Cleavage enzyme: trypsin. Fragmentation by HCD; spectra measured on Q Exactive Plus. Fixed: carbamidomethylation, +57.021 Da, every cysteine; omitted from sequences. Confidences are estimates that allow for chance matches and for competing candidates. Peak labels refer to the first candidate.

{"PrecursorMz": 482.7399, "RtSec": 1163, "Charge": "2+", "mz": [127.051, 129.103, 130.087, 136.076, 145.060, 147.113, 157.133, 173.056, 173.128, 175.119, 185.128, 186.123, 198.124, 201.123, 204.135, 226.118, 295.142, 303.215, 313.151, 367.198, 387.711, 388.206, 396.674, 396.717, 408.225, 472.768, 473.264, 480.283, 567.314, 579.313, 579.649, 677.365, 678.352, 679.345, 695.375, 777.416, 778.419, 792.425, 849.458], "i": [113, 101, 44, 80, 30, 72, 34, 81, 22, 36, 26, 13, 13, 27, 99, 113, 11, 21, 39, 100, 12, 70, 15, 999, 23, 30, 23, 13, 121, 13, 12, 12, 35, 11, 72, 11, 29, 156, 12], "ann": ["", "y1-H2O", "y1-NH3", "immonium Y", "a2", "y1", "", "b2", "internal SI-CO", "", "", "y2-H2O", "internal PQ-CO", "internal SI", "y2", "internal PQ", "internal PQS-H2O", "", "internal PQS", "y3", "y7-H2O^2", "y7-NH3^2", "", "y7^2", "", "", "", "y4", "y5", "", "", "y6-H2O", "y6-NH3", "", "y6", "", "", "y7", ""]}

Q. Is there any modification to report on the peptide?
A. No, nothing to report.

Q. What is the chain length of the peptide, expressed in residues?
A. 9 amino acid residues.

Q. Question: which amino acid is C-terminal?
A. K = lysine.

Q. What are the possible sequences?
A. GDPQSIYGK
Estimated probability: 99%